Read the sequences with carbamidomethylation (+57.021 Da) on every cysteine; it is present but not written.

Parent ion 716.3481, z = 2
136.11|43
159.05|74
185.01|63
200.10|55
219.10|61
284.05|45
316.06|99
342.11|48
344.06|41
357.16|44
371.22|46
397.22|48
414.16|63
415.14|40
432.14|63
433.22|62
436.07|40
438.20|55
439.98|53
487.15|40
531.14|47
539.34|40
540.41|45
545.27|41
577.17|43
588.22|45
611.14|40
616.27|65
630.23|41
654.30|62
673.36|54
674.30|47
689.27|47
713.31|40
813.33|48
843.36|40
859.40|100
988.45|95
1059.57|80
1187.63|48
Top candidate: AEDAWWGLAPTSK
Conf.: 0.90
Alternative assignments: nothing close
PTMs: none | Elemental formula: C66H94N16O20 | Calculated monoisotopic mass: 1430.6830 Da | Error: -1.0 ppm | Bond coverage: 5 of 12 | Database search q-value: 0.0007 | Source protein: Orc1-like AAA ATPase domain-containing protein (Tery_2810, Q110T8) | Precursor neutral mass: 1430.682 Da | Residues the ladder does not order: A1-D3, A4-W5, L8-A9, P10-K13
Assigned peaks:
- immonium W, 159.05
- b(3), 316.06
- y(4), 432.14
- y(6), 616.27
- y(7), 673.36
- y(8), 859.40

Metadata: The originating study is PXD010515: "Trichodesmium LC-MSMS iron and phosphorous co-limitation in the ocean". Biological source: Trichodesmium erythraeum IMS101. The peptides result from digestion with trypsin. Tandem mass spectra were obtained on Orbitrap Fusion. Fragment tolerance: 0.5 m/z.